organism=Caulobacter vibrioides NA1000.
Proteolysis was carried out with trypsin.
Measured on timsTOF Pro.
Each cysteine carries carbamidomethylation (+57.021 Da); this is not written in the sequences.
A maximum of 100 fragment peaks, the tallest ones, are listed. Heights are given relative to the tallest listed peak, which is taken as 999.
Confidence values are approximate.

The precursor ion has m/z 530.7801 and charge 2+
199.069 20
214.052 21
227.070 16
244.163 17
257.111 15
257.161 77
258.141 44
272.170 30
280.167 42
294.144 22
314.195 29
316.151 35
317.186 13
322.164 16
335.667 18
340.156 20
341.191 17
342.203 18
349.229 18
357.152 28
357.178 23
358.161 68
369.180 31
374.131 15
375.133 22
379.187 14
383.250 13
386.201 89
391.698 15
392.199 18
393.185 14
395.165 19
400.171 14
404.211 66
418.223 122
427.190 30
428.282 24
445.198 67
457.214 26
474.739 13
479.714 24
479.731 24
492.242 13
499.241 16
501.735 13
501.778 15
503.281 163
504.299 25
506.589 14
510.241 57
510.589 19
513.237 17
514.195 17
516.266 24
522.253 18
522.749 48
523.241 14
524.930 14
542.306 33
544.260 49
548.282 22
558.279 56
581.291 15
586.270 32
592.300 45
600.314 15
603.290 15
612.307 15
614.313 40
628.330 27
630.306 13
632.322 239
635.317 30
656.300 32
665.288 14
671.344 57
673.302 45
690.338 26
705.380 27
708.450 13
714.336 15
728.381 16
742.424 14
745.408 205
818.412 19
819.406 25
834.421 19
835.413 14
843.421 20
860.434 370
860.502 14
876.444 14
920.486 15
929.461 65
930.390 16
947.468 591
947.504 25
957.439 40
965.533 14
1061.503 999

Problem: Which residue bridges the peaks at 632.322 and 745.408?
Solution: Subtraction gives 113.086, which matches the residue mass of leucine or isoleucine (L/I) (113.084).

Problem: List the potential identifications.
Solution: ISDLEVEQK
Probability correct: 99%

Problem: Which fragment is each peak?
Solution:
  257.16 y2-H2O
  258.14 y2-NH3
  316.15 b3
  342.20 int(LEV)
  357.18 int(VEQ)
  358.16 int(DLE)
  386.20 y3-H2O
  404.21 y3
  503.28 y4
  558.28 b5
  614.31 y5-H2O
  632.32 y5
  728.38 y6-NH3
  745.41 y6
  843.42 y7-NH3
  860.43 y7
  929.46 y8-H2O
  947.47 y8

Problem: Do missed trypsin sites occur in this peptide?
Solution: Missed cleavages: none.